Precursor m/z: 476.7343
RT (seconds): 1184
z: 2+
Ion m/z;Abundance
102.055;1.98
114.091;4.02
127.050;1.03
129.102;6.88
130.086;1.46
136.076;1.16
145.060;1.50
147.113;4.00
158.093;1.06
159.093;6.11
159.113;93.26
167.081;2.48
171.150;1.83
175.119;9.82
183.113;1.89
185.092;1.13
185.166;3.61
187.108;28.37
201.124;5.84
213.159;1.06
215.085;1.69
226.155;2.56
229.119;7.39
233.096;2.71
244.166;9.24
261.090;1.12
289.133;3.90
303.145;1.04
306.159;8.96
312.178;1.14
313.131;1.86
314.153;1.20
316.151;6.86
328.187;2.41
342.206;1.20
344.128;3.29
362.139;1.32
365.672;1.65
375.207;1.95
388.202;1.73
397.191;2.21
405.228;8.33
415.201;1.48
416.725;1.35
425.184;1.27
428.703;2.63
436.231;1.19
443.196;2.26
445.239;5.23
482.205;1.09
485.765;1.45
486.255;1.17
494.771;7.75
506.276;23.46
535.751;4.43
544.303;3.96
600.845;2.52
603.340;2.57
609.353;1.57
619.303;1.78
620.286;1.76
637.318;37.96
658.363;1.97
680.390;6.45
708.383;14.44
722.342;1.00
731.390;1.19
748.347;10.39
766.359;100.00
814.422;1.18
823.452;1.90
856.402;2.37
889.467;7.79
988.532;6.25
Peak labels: 175.12 is y1, 306.16 is y2, 405.23 is y3, 506.28 is y4, 637.32 is y5, 766.36 is y6, 187.11 is b2, 316.15 is b3, 158.09 is y1-NH3, 289.13 is y2-NH3, 388.20 is y3-NH3, 619.30 is y5-H2O, 620.29 is y5-NH3, 748.35 is y6-H2O, 159.11 is a2, 183.11 is int(TV-H2O), 201.12 is int(TV), 215.09 is int(MT-H2O), 233.10 is int(MT), 261.09 is int(EM), 344.13 is int(EMT-H2O), 362.14 is int(EMT), 102.06 is imm(E)
Sequence: SVEMTVMR, high
Mods: none; Theoretical neutral mass: 951.4518 Da; Precursor error: +2.4 ppm; Intensity explained: 70%; Cleavages seen: 6 of 7; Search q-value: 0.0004; Measured neutral mass: 951.454 Da
Likely also present: LDLVVGTQKYHR, charge 3, m/z 476.94; its peaks: 229.12 is b2, 312.18 is y2, 603.34 is y4, 731.39 is y5, 889.47 is y7, 988.53 is y8

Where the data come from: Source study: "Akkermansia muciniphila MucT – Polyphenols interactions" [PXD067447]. Source organism: Akkermansia muciniphila ATCC BAA-835. Experimental condition: strain: MucT (ATCC BAA-835); material: cells; medium: basal medium; treatment: vehicle control; time: 12 h. The proteins underwent trypsin digestion. Recorded with HCD fragmentation (instrument: Orbitrap Exploris 480).